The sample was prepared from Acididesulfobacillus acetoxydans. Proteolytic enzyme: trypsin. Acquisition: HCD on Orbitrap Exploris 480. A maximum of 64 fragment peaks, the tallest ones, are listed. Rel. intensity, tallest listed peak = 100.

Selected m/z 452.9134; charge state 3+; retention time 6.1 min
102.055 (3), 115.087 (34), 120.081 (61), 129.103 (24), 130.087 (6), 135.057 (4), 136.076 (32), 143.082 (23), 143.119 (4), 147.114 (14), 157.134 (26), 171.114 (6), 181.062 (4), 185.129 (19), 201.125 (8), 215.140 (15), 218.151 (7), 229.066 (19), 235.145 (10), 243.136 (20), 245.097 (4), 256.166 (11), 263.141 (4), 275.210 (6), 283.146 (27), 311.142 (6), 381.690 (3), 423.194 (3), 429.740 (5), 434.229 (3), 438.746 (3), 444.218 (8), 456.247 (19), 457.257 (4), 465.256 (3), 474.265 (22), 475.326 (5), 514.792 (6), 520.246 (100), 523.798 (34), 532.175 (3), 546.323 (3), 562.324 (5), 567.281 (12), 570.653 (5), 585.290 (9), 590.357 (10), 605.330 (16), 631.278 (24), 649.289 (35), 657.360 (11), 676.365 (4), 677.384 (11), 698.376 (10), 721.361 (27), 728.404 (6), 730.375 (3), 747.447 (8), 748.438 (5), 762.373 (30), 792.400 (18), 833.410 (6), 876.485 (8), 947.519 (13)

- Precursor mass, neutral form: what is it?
  Neutral mass = 3 × (m/z − 1.00728) = 1355.718 Da.

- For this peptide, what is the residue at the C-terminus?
  Lysine, written K.

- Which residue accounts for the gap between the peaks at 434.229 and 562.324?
  The step is 128.095; lysine (K) has residue mass 128.095 and matches it.

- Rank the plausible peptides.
  FYVAEGKKSEAK (0.99)

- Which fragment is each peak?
  147.114 -> y1+ +K | 218.151 -> y2+ +A | 434.229 -> y4+ +SE | 562.324 -> y5+ +K | 747.447 -> y7+ +GK | 876.485 -> y8+ +E | 438.746 -> y8++ | 947.519 -> y9+ +A | 474.265 -> y9++ | 523.798 -> y10++ +V | 605.330 -> y11++ +Y | 311.142 -> b2+ +FY | 129.103 -> y1-H2O+ | 130.087 -> y1-NH3+ | 201.125 -> y2-NH3+ | 429.740 -> y8-H2O++ | 465.256 -> y9-H2O++ | 514.792 -> y10-H2O++ | 283.146 -> a2+ | 102.055 -> imm(E) | 120.081 -> imm(F) | 136.076 -> imm(Y)
Apparently also in the isolation window: AAIEPM[+15.9949]EK (2+), giving 143.082 -> b2+ | 256.166 -> b3+ | 423.194 -> y3+ | 520.246 -> y4+ | 649.289 -> y5+ | 762.373 -> y6+ | 833.410 -> y7+